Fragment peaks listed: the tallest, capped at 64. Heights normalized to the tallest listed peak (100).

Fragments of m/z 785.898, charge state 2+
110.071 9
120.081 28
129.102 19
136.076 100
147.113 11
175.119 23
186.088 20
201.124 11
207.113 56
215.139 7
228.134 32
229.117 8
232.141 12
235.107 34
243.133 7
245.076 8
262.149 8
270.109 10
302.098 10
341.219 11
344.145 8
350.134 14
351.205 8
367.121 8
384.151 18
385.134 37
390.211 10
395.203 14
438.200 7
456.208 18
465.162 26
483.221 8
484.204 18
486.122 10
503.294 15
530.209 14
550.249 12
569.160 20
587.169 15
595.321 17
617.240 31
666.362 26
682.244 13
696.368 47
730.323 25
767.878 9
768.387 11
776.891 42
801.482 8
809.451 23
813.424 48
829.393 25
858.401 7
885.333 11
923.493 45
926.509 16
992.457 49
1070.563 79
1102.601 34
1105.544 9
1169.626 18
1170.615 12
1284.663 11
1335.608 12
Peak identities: 120.081 = imm(F); 136.076 = imm(Y); 175.119 = y1; 186.088 = b2; 201.124 = int(SL); 215.139 = int(IT); 228.134 = int(NI); 232.141 = y2; 270.109 = b3-NH3; 384.151 = b4-H2O; 385.134 = b4-NH3; 395.203 = y3; 483.221 = b5-H2O; 484.204 = b5-NH3; 595.321 = y5; 696.368 = y6; 776.891 = precursor-H2O 2+; 809.451 = y7; 858.401 = b8-NH3; 923.493 = y8; 1070.563 = y9; 1169.626 = y10; 1284.663 = y11
Best match: QGTDVFNITSLYGR (prob. 0.99)
PTMs: none
Intensity explained: 47%
Backbone bonds with an ion: 11 of 13
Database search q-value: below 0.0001
Measured neutral mass: 1569.781 Da

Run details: Sample source (organism): Maribacter sp. MAR_2009_72. Conditions of this sample: strain: MAR_2009_72 (DSM 29384); material: cells; medium: HaHa_100V with 0.3 g/L casamino acids; treatment: galactose; dose: 2 g/L; time: harvest at OD600 0.25. enzyme=trypsin. Acquired on Q Exactive HF with HCD.